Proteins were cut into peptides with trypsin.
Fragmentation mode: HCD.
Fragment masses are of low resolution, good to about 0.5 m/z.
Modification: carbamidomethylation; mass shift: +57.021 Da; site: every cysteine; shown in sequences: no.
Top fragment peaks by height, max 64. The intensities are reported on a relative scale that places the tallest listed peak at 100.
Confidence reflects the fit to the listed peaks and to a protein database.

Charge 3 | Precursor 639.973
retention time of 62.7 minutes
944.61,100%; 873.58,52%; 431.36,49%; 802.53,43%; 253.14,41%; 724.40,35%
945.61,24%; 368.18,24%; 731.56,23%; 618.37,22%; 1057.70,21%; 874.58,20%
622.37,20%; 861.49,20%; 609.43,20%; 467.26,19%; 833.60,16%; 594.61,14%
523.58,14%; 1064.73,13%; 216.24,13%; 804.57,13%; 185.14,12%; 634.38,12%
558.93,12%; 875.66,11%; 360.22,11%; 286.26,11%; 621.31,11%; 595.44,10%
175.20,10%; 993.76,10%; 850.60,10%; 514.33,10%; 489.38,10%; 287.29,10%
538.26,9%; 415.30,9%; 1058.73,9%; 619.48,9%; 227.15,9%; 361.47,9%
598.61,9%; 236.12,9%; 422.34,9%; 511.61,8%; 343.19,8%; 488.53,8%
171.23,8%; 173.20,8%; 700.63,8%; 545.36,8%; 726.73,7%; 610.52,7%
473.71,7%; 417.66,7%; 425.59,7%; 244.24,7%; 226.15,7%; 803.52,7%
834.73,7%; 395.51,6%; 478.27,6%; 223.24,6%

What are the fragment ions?
| m/z | ion |
|---|---|
| 175.20 | y1+ |
| 253.14 | b2+ |
| 360.22 | y3+ |
| 368.18 | b3+ |
| 431.36 | b8++ |
| 467.26 | b4+ |
| 489.38 | y4+ |
| 523.58 | b10++ |
| 538.26 | b5+ |
| 558.93 | b11++ |
| 594.61 | b12++ |
| 618.37 | y5+ |
| 619.48 | y5+ isotope |
| 634.38 | p-H2O+++ |
| 724.40 | b7+ |
| 726.73 | y14++ |
| 731.56 | y6+ |
| 802.53 | y7+ |
| 803.52 | y7+ isotope |
| 833.60 | y16++ |
| 861.49 | b8+ |
| 873.58 | y8+ |
| 874.58 | y8+ isotope |
| 944.61 | y9+ |
| 945.61 | y9+ isotope |
| 1057.70 | y10+ |
| 1058.73 | y10+ isotope |

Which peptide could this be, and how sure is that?
DHDVAGEHLAAALEEQGR
Estimated probability: 99%